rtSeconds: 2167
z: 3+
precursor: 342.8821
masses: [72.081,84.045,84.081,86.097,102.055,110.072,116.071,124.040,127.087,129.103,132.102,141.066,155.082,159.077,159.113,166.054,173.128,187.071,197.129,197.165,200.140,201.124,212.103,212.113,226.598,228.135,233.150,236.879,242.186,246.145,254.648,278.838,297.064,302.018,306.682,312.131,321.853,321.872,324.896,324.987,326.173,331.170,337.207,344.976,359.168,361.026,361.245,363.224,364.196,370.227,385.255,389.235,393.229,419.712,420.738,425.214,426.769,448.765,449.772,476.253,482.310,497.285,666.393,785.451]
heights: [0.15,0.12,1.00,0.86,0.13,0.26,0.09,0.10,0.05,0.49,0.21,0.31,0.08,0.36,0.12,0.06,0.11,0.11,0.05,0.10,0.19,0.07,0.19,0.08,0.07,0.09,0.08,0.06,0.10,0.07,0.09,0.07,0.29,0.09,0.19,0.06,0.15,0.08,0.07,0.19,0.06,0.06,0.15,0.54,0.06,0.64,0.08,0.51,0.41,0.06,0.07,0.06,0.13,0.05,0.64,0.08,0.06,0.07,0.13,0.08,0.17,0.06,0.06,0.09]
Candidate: KLSSHLKTL (high, 99%)
Modifications: none
Theoretical neutral mass: 1025.6233 Da
Matched intensity: 28%
Cleavages seen: 5 of 8
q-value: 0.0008
Taxon: Homo sapiens
Fragment ions: 84.081 -> immonium K-NH3 | 86.097 -> immonium L/I | 110.072 -> immonium H | 132.102 -> y1 | 233.150 -> y2 | 242.186 -> b2 | 337.207 -> parent-NH3+++ | 361.245 -> y3 | 389.235 -> b7-NH3++ | 393.229 -> y7++ | 449.772 -> y8++ | 666.393 -> b6 | 785.451 -> y7

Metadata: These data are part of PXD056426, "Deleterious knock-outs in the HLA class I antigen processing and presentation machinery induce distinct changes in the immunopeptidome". The material is from Homo sapiens. Sample details: strain: HAP1; material: cultured cells; extract: HLA class I immunopeptides (W6/32 immunoprecipitation). The peptides were measured without protease digestion. Instrument used: Q Exactive HF. Fragmentation used: HCD.